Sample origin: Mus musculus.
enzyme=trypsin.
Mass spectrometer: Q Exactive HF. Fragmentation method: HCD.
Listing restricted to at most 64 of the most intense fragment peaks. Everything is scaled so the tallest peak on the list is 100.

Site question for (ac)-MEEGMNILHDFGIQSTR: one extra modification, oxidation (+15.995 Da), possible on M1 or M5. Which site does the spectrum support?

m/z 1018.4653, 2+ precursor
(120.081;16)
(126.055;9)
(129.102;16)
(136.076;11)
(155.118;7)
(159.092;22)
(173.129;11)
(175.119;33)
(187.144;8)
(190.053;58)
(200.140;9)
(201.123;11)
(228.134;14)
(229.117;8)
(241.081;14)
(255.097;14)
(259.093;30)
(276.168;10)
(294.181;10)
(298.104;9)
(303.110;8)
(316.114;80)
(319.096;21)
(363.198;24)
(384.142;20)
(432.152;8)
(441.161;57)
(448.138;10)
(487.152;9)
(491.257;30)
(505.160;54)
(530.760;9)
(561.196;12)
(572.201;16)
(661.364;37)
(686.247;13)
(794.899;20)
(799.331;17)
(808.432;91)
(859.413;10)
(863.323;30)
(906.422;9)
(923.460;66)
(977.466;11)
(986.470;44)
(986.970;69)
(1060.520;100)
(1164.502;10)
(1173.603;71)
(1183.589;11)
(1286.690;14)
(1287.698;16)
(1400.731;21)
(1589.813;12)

Fits M1, not M5: b(1) at 190.053, b(2) at 319.096 and b(4) at 505.160. The location is M1: (ac)-M(ox)EEGMNILHDFGIQSTR.

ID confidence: 99%
Fragment ions:
120.081	imm F
175.119	y(1)
190.053	b(1)
200.140	int(NI-CO)
228.134	int(NI)
241.081	int(EE-H2O)
255.097	b(2)-CH4SO
259.093	int(EE)
276.168	y(2)
298.104	int(EEG-H2O)
303.110	int(GMN)
316.114	int(EEG)
319.096	b(2)
363.198	y(3)
384.142	b(3)-CH4SO
432.152	int(EGMN)
441.161	b(4)-CH4SO
448.138	b(3)
487.152	b(4)-H2O
491.257	y(4)
505.160	b(4)
530.760	y(9)++
572.201	b(5)-CH4SO
661.364	y(6)
686.247	b(6)-CH4SO
794.899	y(14)++
799.331	b(7)-CH4SO
808.432	y(7)
859.413	y(15)++
863.323	b(7)
906.422	y(8)-NH3
923.460	y(8)
986.470	precursor-CH4SO++
986.970	precursor-CH4SO++ iso1
1060.520	y(9)
1164.502	b(10)-CH4SO
1173.603	y(10)
1286.690	y(11)
1287.698	y(11) iso1
1400.731	y(12)